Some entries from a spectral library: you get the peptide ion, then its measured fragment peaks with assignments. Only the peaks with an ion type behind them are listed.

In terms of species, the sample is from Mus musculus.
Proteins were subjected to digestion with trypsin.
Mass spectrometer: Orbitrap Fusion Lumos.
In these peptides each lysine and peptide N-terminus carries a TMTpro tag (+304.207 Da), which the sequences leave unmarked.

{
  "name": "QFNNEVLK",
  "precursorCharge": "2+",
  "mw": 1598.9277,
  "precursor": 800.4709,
  "mz_values": [244.093, 305.214, 343.160, 358.136, 405.277, 433.272, 451.319, 457.205, 505.204, 552.345, 564.403, 580.340, 663.471, 694.384, 780.434, 791.462, 792.517, 808.426, 906.557, 909.472, 920.449, 937.468, 1003.568, 1008.540, 1019.509, 1020.600, 1036.537, 1121.622, 1132.598, 1149.622, 1167.663],
  "intensity_values": [4, 47, 5, 6, 24, 96, 100, 5, 7, 15, 75, 23, 35, 35, 7, 5, 13, 28, 17, 18, 7, 98, 6, 15, 13, 19, 76, 4, 10, 48, 34],
  "ann": ["internal NE", "tag ion", "internal NEV", "internal NNE", "a1", "b1", "y1", "internal NNEV", "internal FNNE", "a2", "y2", "b2", "y3", "b3", "a4", "precursor-H2O²⁺", "y4", "b4", "y5", "a5", "b5-NH3", "b5", "y6-NH3", "a6", "b6-NH3", "y6", "b6", "a7", "b7-NH3", "b7", "y7"]
}
How sure: 99%

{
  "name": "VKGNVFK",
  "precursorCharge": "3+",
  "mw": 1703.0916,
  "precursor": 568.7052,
  "mz_values": [120.081, 305.214, 376.288, 404.283, 451.320, 598.389, 697.456, 811.497, 836.584, 868.520, 979.655, 1007.649, 1078.722, 1106.719, 1225.791, 1253.786, 1300.824],
  "intensity_values": [9, 77, 27, 68, 100, 76, 19, 10, 27, 49, 29, 61, 33, 41, 10, 20, 41],
  "ann": ["F immonium", "tag ion", "a1", "b1", "y1", "y2", "y3", "y4", "b2", "y5", "a4", "b4", "a5", "b5", "a6", "b6", "y6"]
}
How sure: 99%

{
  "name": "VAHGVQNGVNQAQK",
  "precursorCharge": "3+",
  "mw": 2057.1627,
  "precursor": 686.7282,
  "mz_values": [110.071, 157.097, 172.071, 243.108, 271.139, 300.130, 305.214, 314.146, 376.288, 399.198, 404.283, 447.325, 451.319, 475.320, 525.293, 561.368, 562.352, 579.378, 584.384, 612.379, 641.406, 650.416, 669.399, 740.473, 760.462, 761.448, 768.468, 778.474, 868.531, 875.490, 892.515, 896.527, 982.575, 993.545, 1010.569, 1039.596, 1048.604, 1050.571, 1067.591, 1138.664, 1149.636, 1166.660, 1263.680, 1280.703, 1391.739, 1408.761],
  "intensity_values": [15, 3, 2, 12, 4, 5, 16, 3, 9, 3, 25, 2, 50, 44, 3, 6, 15, 34, 13, 57, 6, 40, 100, 27, 4, 10, 42, 9, 6, 6, 20, 30, 3, 4, 18, 3, 3, 7, 47, 11, 3, 8, 6, 10, 2, 3],
  "ann": ["H immonium", "internal GV", "internal NG", "internal QN", "internal NGV", "internal QNG", "tag ion", "internal NQA", "a1", "internal GVQN", "b1", "a2", "y1", "b2", "b8-H2O²⁺", "y2-H2O", "y2-NH3", "y2", "a3", "b3", "a4", "y3", "b4", "a5", "y4-H2O", "y4-NH3", "b5", "y4", "a6", "y5-NH3", "y5", "b6", "a7", "b7-NH3", "b7", "a8", "y7", "b8-NH3", "b8", "a9", "b9-NH3", "b9", "b10-NH3", "b10", "b11-NH3", "b11"]
}
How sure: 99%

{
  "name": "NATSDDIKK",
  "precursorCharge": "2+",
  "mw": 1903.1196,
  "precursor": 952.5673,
  "mz_values": [305.214, 391.263, 419.258, 451.320, 490.295, 546.397, 591.343, 727.411, 743.441, 793.401, 883.622, 891.399, 908.429, 993.512, 996.707, 1021.514, 1111.733, 1226.758, 1313.789, 1414.845, 1453.819, 1485.879],
  "intensity_values": [51, 12, 57, 49, 27, 7, 25, 11, 6, 51, 59, 8, 100, 6, 73, 42, 48, 12, 31, 17, 27, 16],
  "ann": ["tag ion", "a1", "b1", "y1", "b2", "internal IK", "b3", "b8²⁺", "y8²⁺", "b5", "y2", "b6-NH3", "b6", "a7", "y3", "b7", "y4", "y5", "y6", "y7", "b8", "y8"]
}
How sure: 99%

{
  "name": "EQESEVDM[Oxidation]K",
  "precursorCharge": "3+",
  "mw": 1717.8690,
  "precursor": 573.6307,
  "mz_values": [189.087, 199.071, 215.103, 217.082, 263.070, 305.215, 406.263, 406.729, 434.258, 451.321, 534.321, 534.358, 544.305, 562.316, 598.356, 649.385, 663.365, 674.334, 691.359, 695.373, 713.383, 748.453, 750.397, 760.380, 778.391, 812.450, 879.438, 889.423, 907.434, 1006.502, 1121.530],
  "intensity_values": [4, 23, 4, 16, 10, 26, 5, 3, 55, 89, 6, 51, 3, 62, 39, 90, 11, 4, 82, 6, 58, 16, 6, 45, 50, 10, 26, 25, 100, 8, 7],
  "ann": ["internal ES-CO", "internal ES-H2O", "internal VD", "internal ES", "internal DM[Oxidation]", "tag ion", "a1", "y4²⁺", "b1", "y1", "a2", "y2-CH4SO", "b2-H2O", "b2", "y2", "y3-CH4SO", "a3", "b3-NH3", "b3", "y3-H2O", "y3", "y4-CH4SO", "a4", "b4-H2O", "b4", "y4", "a5", "b5-H2O", "b5", "b6", "b7"]
}
How sure: 99%